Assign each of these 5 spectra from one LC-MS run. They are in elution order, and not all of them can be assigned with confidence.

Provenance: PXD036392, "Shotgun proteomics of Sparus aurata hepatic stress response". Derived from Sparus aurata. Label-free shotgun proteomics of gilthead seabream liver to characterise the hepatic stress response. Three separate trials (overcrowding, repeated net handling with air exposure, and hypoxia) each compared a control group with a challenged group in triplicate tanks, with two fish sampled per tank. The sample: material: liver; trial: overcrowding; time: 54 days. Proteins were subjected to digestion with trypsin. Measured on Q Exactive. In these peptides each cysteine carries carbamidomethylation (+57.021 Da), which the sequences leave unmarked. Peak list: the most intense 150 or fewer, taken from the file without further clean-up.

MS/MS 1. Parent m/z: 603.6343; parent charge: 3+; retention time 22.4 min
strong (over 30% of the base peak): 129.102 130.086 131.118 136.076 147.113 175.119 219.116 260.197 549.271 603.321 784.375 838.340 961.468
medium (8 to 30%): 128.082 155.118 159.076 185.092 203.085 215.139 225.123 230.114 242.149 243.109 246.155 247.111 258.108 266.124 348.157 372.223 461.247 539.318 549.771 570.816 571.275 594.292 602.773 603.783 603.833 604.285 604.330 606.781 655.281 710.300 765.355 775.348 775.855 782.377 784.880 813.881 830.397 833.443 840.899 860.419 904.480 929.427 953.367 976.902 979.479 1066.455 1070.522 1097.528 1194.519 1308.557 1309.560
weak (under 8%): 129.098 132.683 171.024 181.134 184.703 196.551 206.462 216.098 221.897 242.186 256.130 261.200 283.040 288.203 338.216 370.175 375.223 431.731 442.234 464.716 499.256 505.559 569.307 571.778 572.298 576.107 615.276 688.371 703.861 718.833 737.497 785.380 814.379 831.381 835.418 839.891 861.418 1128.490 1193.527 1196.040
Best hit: LQNQLDHRAENDDLK
Confidence: 0.90
Monoisotopic mass: 1807.8813 Da
Share of listed intensity explained: 31%
Bonds covered: 6 of 14
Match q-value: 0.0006
Organism: Sparus aurata
Marked peaks: 129.102 is y(1)-H2O | 130.086 is y(1)-NH3 | 147.113 is y(1) | 225.123 is b(2)-NH3 | 242.149 is b(2) | 242.186 is y(2)-H2O | 260.197 is y(2) | 261.200 is y(2) M+1 | 375.223 is y(3) | 549.271 is y(9) 2+ | 549.771 is y(9) 2+ M+1 | 594.292 is b(10)-H2O 2+ | 606.781 is y(10) 2+ | 718.833 is y(12)-NH3 2+ | 775.348 is b(13) 2+ | 775.855 is y(13)-NH3 2+ | 784.375 is y(13) 2+ | 784.880 is y(13) 2+ M+1 | 785.380 is y(13) 2+ M+2 | 839.891 is y(14)-NH3 2+ | 1097.528 is y(9)

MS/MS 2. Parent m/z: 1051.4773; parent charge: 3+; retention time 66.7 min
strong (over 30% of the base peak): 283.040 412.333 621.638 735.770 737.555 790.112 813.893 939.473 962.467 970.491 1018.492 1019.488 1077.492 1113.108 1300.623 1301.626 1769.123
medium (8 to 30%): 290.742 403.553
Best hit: NREAYQSIDQQDESTSPANPFNQAQDAK
Confidence: 0.60
Other contenders: something unlisted (confidence 0.40)
Marked peaks: 962.467 is b(8) | 1018.492 is y(9) | 1019.488 is y(9) M+1 | 1077.492 is b(9) | 1300.623 is y(12) | 1301.626 is y(12) M+1

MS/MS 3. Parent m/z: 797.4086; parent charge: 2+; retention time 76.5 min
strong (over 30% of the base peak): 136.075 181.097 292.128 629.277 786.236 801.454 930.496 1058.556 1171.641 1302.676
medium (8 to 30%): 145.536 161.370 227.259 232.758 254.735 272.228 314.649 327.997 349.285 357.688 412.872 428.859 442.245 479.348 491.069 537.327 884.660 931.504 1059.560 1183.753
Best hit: YQMLQESAVQLQR
Confidence: 0.90
Monoisotopic mass: 1592.7981 Da
Share of listed intensity explained: 47%
Bonds covered: 5 of 12
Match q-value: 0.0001
Marked peaks: 136.075 is immonium Y | 292.128 is b(2) | 801.454 is y(7) | 930.496 is y(8) | 931.504 is y(8) M+1 | 1058.556 is y(9) | 1059.560 is y(9) M+1 | 1171.641 is y(10) | 1302.676 is y(11)

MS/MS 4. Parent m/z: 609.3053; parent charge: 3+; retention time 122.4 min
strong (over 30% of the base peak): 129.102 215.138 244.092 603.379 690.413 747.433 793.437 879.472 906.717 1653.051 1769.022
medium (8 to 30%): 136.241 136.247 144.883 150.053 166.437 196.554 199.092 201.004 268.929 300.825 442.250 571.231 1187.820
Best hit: GGEMIETLTM(+15.99)GSTTLIR
Confidence: 0.75
Other contenders: GGEM(+15.99)IETLTMGSTTLIR (confidence 0.15)
The peaks do not settle the modification site.
Organism: Sparus aurata
Marked peaks (top candidate): 244.092 is b(3) | 603.379 is y(5) | 690.413 is y(6) | 747.433 is y(7)

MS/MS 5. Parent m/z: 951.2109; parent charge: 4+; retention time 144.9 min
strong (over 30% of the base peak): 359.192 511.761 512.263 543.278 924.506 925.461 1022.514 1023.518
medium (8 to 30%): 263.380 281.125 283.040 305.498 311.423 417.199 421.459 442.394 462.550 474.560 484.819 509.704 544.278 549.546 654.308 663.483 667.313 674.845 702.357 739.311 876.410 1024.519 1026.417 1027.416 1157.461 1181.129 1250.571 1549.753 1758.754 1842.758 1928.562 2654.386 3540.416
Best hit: MVLNRNPVNYFAEVEQLAFDPSNMPPGVEPSPDK
Confidence: 0.60
Other contenders: something unlisted (confidence 0.40)
Marked peaks: 359.192 is y(3) | 511.761 is y(10) 2+ | 512.263 is y(10) 2+ M+1 | 543.278 is y(5) | 544.278 is y(5) M+1 | 654.308 is y(6)-H2O | 674.845 is b(11) 2+ | 924.506 is b(8) | 925.461 is y(9) | 1022.514 is y(10) | 1023.518 is y(10) M+1 | 1024.519 is y(10) M+2 | 1250.571 is y(12)-NH3